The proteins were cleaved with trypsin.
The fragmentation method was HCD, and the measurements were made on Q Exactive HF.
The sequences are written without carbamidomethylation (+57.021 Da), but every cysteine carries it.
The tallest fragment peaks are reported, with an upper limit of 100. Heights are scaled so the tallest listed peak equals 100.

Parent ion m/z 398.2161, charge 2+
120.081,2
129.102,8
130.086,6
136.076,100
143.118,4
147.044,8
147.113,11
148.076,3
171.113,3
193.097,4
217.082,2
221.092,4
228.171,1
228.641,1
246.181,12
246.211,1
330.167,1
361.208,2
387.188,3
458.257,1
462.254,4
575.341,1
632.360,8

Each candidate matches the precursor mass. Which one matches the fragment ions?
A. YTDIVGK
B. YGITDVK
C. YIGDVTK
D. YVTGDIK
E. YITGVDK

Option: B; peptide: YGITDVK. Compare the matched b and y ions: 2 for A, 7 for B, 3 for C, 2 for D and 3 for E.

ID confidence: 99%
Annotation: {"129.102": "y1-H2O+", "130.086": "y1-NH3+", "136.076": "imm. Y", "143.118": "int(GI-CO)", "147.113": "y1+", "171.113": "int(GI)", "193.097": "a2+", "217.082": "int(TD)", "221.092": "b2+", "228.171": "y2-H2O+", "246.181": "y2+", "330.167": "int(ITD)", "361.208": "y3+", "387.188": "int(GITD)", "462.254": "y4+", "575.341": "y5+", "632.360": "y6+"}